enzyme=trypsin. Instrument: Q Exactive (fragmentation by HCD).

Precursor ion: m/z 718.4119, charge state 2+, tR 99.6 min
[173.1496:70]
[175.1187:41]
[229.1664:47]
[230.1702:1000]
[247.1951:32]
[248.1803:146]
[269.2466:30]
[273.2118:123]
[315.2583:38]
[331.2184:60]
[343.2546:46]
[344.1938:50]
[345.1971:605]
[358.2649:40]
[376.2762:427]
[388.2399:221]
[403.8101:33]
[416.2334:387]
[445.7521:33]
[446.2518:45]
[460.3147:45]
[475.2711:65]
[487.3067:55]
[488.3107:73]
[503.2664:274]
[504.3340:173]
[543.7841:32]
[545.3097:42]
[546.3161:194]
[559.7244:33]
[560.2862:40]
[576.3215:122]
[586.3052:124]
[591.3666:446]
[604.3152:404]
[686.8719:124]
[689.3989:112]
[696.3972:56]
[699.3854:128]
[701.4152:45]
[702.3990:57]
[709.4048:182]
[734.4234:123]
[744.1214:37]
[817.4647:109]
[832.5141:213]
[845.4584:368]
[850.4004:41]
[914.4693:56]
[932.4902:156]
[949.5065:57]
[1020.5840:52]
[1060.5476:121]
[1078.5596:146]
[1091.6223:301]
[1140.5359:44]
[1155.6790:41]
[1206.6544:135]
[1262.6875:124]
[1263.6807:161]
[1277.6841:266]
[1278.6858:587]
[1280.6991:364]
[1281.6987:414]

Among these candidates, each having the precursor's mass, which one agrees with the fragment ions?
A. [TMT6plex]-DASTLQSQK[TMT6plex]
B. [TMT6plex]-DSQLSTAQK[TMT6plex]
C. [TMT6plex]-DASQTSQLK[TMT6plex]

Option A.

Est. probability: 0.99
Peak annotations: 376.28 y1, 504.33 y2, 591.37 y3, 832.51 y5, 1020.58 y7, 1091.62 y8, 546.32 y8++, 345.20 b1, 416.23 b2, 503.27 b3, 604.32 b4, 845.46 b6, 932.49 b7, 1060.55 b8, 358.26 y1-H2O, 487.31 y2-NH3, 701.42 y4-H2O, 702.40 y4-NH3, 586.31 b4-H2O, 699.39 b5-H2O, 388.24 a2, 475.27 a3, 576.32 a4, 817.46 a6, 709.40 prec-H2O++, 230.17 whole tag